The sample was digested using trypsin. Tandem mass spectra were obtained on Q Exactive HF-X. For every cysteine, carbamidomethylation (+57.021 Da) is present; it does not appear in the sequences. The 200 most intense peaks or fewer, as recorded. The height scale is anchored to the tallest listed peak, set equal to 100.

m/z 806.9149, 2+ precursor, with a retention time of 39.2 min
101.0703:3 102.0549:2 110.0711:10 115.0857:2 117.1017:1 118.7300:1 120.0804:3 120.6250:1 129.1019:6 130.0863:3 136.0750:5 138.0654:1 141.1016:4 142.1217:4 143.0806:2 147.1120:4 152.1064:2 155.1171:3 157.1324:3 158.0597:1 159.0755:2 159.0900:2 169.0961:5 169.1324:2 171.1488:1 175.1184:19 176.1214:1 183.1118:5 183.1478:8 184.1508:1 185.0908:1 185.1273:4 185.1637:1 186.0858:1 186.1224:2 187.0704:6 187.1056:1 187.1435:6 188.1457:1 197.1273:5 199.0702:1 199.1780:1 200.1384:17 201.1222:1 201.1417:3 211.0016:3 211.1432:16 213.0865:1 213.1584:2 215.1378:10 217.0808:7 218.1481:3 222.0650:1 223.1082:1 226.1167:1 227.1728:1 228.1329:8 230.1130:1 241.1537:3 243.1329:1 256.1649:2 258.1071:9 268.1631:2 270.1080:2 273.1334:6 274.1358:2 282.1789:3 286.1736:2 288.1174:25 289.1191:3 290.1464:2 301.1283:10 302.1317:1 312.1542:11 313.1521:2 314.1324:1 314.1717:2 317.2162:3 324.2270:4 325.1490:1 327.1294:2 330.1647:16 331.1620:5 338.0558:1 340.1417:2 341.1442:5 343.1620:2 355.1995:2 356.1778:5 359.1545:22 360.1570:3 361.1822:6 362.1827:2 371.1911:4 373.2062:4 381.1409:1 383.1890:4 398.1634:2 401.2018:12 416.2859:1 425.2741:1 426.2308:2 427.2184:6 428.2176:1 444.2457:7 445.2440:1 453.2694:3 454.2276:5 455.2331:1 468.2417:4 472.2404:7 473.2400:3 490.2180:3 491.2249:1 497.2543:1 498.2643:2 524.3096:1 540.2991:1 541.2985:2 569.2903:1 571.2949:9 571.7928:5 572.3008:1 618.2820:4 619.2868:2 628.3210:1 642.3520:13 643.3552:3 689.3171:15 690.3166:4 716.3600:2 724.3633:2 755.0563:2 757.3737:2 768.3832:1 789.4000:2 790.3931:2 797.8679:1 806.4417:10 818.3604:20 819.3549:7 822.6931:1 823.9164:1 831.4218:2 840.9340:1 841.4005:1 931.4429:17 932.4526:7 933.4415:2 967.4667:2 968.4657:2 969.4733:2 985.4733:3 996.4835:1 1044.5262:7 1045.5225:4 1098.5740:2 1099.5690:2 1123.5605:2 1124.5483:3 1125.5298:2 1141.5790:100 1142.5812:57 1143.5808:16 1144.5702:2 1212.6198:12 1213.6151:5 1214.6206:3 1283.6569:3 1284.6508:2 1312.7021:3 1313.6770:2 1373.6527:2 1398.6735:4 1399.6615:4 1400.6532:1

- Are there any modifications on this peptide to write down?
  No, none.

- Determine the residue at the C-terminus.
  Arginine, R.

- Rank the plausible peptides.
    LTDAAPLIEAQEADR: very strong

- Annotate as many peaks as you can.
  immonium Q 101.0703, immonium E 102.0549, int(AA-28) 115.0857, int(AP-28) 141.1016, int(AA) 143.0806, int(DA-28) 159.0755, int(AP) 169.0961, y1 175.1184, y1 13C 176.1214, int(PL-28) 183.1478, int(PL-28) 13C 184.1508, int(DA) 187.0704, a2 187.1435, a2 13C 188.1457, b2-18 197.1273, int(TD-18) 199.0702, int(LI-28) 199.1780, int(PL) 211.1432, b2 215.1378, int(TD) 217.0808, int(LI) 227.1728, int(QE-28) 230.1130, int(IE) 243.1329, int(QE) 258.1071, int(TDA-18) 270.1080, int(APL) 282.1789, int(TDA) 288.1174, int(TDA) 13C 289.1191, y2 290.1464, b3-18 312.1542, int(IEA) 314.1717, int(PLI) 324.2270, b3 330.1647, int(TDAA) 359.1545, int(TDAA) 13C 360.1570, y3 361.1822, y3 13C 362.1827, a4 373.2062, b4-18 383.1890, b4 401.2018, a5 444.2457, int(PLIE) 453.2694, b5-18 454.2276, b5-18 13C 455.2331, b5 472.2404, b5 13C 473.2400, y4 490.2180, y4 13C 491.2249, int(PLIEA) 524.3096, a6 541.2985, b6 569.2903, y10^2 571.2949, y10^2 13C 571.7928, y5 618.2820, y5 13C 619.2868, y6 689.3171, y6 13C 690.3166, y7 818.3604, y8 931.4429, y8 13C 932.4526, y9 1044.5262, y9 13C 1045.5225, y10-18 1123.5605, y10-17 1124.5483, y10 1141.5790, y10 13C 1142.5812, y10 13C2 1143.5808, y11 1212.6198, y11 13C 1213.6151, y11 13C2 1214.6206, y12 1283.6569, y12 13C 1284.6508, y13 1398.6735

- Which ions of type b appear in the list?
  b2, b3, b4, b5 and b6.

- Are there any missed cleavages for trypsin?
  None were missed.

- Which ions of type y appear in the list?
  y1, y2, y3, y4, y5, y6, y7, y8, y9, y10, y11, y12 and y13.